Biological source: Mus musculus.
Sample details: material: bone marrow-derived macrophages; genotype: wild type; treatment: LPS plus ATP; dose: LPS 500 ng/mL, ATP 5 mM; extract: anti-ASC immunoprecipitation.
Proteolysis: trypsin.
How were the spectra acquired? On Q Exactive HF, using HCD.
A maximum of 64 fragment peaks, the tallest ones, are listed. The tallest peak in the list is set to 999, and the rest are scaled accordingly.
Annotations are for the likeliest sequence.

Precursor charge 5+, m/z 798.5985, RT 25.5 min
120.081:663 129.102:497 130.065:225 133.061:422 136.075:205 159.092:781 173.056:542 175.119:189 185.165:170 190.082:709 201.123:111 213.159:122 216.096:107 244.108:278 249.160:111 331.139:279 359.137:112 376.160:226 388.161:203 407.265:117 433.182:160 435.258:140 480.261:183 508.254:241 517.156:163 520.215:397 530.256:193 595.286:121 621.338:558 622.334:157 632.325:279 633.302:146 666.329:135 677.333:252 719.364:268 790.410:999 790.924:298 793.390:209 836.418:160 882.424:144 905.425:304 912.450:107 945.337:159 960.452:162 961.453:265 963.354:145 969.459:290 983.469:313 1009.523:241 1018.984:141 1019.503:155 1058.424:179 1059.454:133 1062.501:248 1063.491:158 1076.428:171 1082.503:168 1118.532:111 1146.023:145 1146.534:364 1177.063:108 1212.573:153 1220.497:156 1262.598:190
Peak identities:
175.12 y1 +R
530.26 y4 +PEE
1082.50 y9
905.43 y15++
969.46 y16++ +Q
1018.98 y17++ +V
1062.50 y18++ +S
1177.06 y20++ +TQ
1212.57 y21++ +A
508.25 b4
621.34 b5 +L
836.42 b7 +SQ
677.33 b11++
960.45 y16-H2O++
595.29 b10-NH3++
120.08 immonium F
ID: HQELLSQQQNFIVATQSVQSFLDQHSHNLTPEER (prob. 0.90)
Monoisotopic mass: 3987.9464 Da; Precursor error: +2.4 ppm; Cleavages seen: 13 of 33; Organism: Mus musculus; Neutral mass: 3987.956 Da; Order not shown by the fragments: H1-L4, S6-Q7, Q8-F11, I12-V13, T15-Q16, S20-H25, S26-T30, P31-E33